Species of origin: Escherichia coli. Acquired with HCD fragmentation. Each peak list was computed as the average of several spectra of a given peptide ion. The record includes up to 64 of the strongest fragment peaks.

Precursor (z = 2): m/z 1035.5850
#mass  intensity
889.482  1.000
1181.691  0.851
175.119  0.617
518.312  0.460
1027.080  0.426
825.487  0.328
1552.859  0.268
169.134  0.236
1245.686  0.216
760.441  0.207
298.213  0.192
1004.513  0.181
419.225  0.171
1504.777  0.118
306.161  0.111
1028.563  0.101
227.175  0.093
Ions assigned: 175.119 (y1+ +R); 306.161 (y2+ +M); 518.312 (y4+ +IV); 760.441 (y6+ +LE); 889.482 (y7+ +E); 1004.513 (y8+ +D); 1245.686 (y10+ +LK); 227.175 (b2+ +LL); 298.213 (b3+ +A); 825.487 (b7+); 1181.691 (b10+ +LKD); 1552.859 (b13+ +ELE); 1027.080 (precursor-NH3++)
Putative peptide: LLALREELKDELEIVMR (99%)
Modifications: none | Protein's organism: Escherichia coli